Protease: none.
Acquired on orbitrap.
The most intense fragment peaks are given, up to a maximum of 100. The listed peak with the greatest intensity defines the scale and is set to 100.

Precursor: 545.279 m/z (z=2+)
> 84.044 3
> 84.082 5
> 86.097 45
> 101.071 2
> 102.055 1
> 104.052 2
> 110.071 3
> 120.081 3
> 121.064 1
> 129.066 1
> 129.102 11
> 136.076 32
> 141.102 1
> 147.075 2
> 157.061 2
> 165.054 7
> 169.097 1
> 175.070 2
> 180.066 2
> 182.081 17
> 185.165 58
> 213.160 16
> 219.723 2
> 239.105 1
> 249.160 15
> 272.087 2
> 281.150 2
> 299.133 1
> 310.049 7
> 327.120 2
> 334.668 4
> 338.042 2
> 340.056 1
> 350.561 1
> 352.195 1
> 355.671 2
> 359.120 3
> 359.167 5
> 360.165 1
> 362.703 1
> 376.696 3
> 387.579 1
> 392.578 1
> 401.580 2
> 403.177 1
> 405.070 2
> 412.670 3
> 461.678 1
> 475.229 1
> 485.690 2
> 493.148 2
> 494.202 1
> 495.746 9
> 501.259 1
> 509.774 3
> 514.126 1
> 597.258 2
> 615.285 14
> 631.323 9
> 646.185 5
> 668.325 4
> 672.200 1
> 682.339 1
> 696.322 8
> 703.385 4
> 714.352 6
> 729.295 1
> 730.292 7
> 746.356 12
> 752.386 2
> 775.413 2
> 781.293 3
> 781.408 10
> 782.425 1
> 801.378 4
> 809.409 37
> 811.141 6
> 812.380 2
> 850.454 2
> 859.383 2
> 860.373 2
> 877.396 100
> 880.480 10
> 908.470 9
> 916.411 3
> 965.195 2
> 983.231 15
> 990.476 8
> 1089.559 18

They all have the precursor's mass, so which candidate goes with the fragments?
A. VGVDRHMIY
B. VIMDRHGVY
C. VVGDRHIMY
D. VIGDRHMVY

Option: B; peptide: VIMDRHGVY. Looking at matched b and y ions, we get 4 for A, 13 for B, 4 for C and 8 for D.

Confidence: 99%
Marked peaks:
  86.097 imm(L/I)
  104.052 imm(M)
  110.071 imm(H)
  136.076 imm(Y)
  182.081 y1
  185.165 a2
  213.160 b2
  281.150 y2
  376.696 b6^2
  403.177 internal MDR
  475.229 y4
  495.746 y8^2
  631.323 y5
  746.356 y6
  752.386 b6
  781.408 a7
  809.409 b7
  859.383 y7-H2O
  860.373 y7-NH3
  877.396 y7
  880.480 a8
  908.470 b8
  990.476 y8